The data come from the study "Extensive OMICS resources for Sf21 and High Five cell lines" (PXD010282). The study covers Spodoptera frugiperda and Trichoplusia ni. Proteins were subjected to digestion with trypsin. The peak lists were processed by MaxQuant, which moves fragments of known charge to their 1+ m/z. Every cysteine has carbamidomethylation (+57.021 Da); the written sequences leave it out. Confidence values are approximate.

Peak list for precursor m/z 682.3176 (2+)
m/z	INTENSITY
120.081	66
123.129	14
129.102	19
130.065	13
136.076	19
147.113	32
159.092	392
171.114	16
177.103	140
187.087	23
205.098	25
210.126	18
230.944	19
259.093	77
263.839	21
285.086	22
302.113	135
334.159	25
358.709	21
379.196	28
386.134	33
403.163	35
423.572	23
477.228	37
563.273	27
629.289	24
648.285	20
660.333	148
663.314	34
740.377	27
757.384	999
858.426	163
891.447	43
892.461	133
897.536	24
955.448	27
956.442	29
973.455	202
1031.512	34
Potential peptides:
  GFWDTPPNQSSK [0.99]
Modifications: none | Elemental formula: C61H86N16O20 | Explained intensity: 78% | Cleavages seen: 7 of 11 | Precursor neutral mass: 1362.621 Da | Residues the ladder does not order: G1-F2, N8-S11
Labelled peaks: 120.081 -> immonium F; 129.102 -> y1-H2O; 147.113 -> y1; 159.092 -> immonium W; 177.103 -> a2; 187.087 -> b2-H2O; 205.098 -> b2; 302.113 -> internal WD; 379.196 -> y7^2; 403.163 -> internal WDT; 563.273 -> y5; 660.333 -> y6; 757.384 -> y7; 858.426 -> y8; 955.448 -> y9-H2O; 956.442 -> y9-NH3; 973.455 -> y9